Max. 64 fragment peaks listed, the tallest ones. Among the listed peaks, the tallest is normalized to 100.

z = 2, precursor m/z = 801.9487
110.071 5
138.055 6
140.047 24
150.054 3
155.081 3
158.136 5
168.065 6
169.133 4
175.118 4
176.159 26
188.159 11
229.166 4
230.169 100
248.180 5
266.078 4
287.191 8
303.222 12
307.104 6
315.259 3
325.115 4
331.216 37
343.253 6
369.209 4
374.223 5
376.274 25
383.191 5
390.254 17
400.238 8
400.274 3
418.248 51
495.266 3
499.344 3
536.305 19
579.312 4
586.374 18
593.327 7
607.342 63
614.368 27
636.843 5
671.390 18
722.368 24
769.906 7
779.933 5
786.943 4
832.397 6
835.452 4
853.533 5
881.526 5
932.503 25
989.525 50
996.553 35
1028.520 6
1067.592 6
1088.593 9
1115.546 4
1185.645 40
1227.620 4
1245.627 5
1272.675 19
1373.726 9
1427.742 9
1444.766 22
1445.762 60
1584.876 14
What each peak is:
376.27	y1
536.31	y2
607.34	y3
722.37	y4
835.45	y5
932.50	y6
989.53	y7
495.27	y7++
1088.59	y8
1185.65	y9
593.33	y9++
1272.68	y10
636.84	y10++
331.22	b1
418.25	b2
614.37	b4
671.39	b5
881.53	b7
996.55	b8
1067.59	b9
1227.62	b10
400.24	b2-H2O
303.22	a1
390.25	a2
586.37	a4
853.53	a7
155.08	internal GP
383.19	internal GPID
579.31	internal PVGPID
230.17	intact tag
Peptide: [+229.1629]-TSPVGPIDAC[+57.0215]K[+229.1629]
Confidence in the match: confident, 99%
Monoisotopic mass: 1601.8853 Da | Precursor error: -1.5 ppm | Intensity explained: 68% | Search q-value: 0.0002 | Protein match: Probable glutamine--tRNA ligase (NEMVEDRAFT_v1g167786, A7S8N2) | Taxon: Nematostella vectensis | Precursor neutral mass: 1601.883 Da | Order taken from the database: none

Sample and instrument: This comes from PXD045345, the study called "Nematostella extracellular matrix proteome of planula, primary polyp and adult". Species: Nematostella vectensis. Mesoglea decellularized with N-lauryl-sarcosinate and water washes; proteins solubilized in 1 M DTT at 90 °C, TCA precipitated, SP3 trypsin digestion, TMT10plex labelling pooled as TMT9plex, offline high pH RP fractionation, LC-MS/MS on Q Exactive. Sample details: material: decellularized mesoglea (extracellular matrix). The peptides result from digestion with trypsin. Run on Q Exactive.